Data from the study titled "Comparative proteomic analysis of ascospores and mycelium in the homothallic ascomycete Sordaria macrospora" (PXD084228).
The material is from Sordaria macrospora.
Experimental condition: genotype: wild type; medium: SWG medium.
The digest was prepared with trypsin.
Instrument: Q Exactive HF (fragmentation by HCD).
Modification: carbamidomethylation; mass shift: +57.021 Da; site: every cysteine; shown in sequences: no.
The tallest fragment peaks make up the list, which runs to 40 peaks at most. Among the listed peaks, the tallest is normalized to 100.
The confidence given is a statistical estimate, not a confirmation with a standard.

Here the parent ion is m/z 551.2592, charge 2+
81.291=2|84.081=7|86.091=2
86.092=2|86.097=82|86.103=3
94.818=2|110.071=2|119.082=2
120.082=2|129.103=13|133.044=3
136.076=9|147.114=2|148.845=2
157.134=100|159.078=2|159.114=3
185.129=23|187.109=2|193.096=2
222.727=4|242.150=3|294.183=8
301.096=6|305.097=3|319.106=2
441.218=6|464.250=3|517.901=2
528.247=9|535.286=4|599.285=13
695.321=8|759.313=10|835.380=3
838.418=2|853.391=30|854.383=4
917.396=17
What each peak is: a2 = 157.134, imm. L/I = 86.097, y8-CH4SO = 853.391, b2 = 185.129, y8 = 917.396, y1-H2O = 129.103, y5 = 599.285, y6 = 759.313, y4 = 528.247, y2 = 294.183, y6-CH4SO = 695.321, imm. K-NH3 = 84.081, y3 = 441.218, internal GTC-H2O = 301.096, y5-CH4SO = 535.286, y4-CH4SO = 464.250, imm. C(cam) = 133.044, b3 = 242.150, internal GT = 159.078, internal GTC = 319.106, imm. F = 120.082, y1 = 147.114
Leading candidate: AIGTCASM(ox)FK (0.99)
Modified residues: oxidation on M8
Elemental formula: C46H76N12O15S2
Calculated monoisotopic mass: 1100.4995 Da
Share of listed intensity explained: 87%
From protein: ATP citrate synthase (acl1, A0A8S8ZNB4)
Protein positions: 304-313
Taxon: Sordaria macrospora
Termini: one end was not made by the enzyme